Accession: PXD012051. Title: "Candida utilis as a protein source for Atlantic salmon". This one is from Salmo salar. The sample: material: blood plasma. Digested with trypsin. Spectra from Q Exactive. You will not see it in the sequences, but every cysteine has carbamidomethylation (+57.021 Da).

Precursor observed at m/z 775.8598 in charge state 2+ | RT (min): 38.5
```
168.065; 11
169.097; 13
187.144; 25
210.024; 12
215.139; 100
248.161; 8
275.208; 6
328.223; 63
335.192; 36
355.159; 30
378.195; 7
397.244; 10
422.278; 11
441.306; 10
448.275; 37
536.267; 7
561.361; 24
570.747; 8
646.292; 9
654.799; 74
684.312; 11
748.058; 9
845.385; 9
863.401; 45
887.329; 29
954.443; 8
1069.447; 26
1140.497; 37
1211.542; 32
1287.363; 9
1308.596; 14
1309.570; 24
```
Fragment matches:
y_2	275.208
y_3	422.278
y_7	954.443
y_8	1069.447
y_9	1140.497
y_9++	570.747
y_10	1211.542
y_11	1308.596
y_11++	654.799
y_11-NH3++	646.292
a_2	215.139
int(PA)	169.097
int(PAAD)	355.159
Match: ELPAADQCEDFKK - 0.99
Mods: only the fixed ones; Formula: C66H103N17O24S; Bonds covered: 7 of 12; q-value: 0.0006; Peptide ends: one end was not made by the enzyme; Stretches of unproven order: E1-L2, Q7-D10